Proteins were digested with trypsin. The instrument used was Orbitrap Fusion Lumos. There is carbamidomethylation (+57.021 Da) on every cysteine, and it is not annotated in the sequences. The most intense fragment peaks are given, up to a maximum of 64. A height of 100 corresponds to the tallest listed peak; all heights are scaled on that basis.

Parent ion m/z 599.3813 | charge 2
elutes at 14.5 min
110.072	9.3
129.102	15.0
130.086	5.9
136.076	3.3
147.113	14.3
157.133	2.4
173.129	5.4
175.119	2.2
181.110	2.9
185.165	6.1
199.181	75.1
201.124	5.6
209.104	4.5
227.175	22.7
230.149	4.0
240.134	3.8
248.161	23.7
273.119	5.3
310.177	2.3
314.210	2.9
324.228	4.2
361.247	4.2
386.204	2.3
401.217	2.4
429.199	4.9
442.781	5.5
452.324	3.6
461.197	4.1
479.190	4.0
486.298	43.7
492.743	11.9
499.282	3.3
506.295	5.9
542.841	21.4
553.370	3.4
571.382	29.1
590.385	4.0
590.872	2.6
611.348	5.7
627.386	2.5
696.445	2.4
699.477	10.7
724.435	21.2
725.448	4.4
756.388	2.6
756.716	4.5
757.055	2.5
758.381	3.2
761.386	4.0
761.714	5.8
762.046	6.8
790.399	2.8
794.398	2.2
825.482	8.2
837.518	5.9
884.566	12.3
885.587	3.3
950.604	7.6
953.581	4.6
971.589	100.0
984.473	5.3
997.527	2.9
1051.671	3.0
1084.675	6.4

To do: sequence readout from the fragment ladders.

For precursor m/z 599.3813 and charge 2+: neutral mass 1196.748 Da.

y fragments, read from the C-terminus, starting with one water and one proton (19.018):
y1 147.113: +128.095 = K
y2 248.161: +101.048 = T
y3 361.247: +113.086 = L/I
y5 571.382: +210.135 = possibly L/I + P
y6 699.477: +128.095 = K
y ion 971.589: +272.112 = a gap (residues unknown)
y ion 1084.675: +113.086 = L/I
From the last y ion to the whole peptide (MH+): 113.08 = L/I

With a proton (1.007) as the starting point, the b ladder from the N-terminus reads:
b2 227.175: +226.168 = tentatively L/I + L/I
b3 314.210: +87.035 = S
b ion 627.386: +313.176 = a gap (residues unknown)
b ion 724.435: +97.049 = P
b ion 837.518: +113.083 = L/I
b ion 950.604: +113.086 = L/I
From: last b ion; to: whole peptide (MH+ - H2O); difference: 229.14 = possibly K + T

The complement of y 699.477 lies 185.08 from b 314.210: possibly A + N, or G + Q

Reading, N- to C-terminus: LLS[185.08]KPLLTK (unresolved stretches are given as masses). Mass does not tell L from I, so L stands for either.

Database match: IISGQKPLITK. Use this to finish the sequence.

Gap 185.08 -> GQ (185.080)
Peptide mass: 1196.749 Da (calculated).

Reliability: firm
Explained peaks: 129.10 -> y1-H2O; 130.09 -> y1-NH3; 147.11 -> y1; 173.13 -> IS-CO internal; 199.18 -> a2; 201.12 -> IS internal; 227.18 -> b2; 230.15 -> y2-H2O; 248.16 -> y2; 273.12 -> SGQ internal; 314.21 -> b3; 324.23 -> PLI internal; 361.25 -> y3; 386.20 -> ISGQ internal; 401.22 -> SGQK internal; 442.78 -> y8(2+); 452.32 -> KPLI internal; 486.30 -> y9(2+); 542.84 -> y10(2+); 553.37 -> y5-H2O; 571.38 -> y5; 590.87 -> precursor-NH3(2+); 627.39 -> b6; 696.45 -> a7; 699.48 -> y6; 724.44 -> b7; 837.52 -> b8; 950.60 -> b9; 953.58 -> y9-H2O; 971.59 -> y9; 1084.68 -> y10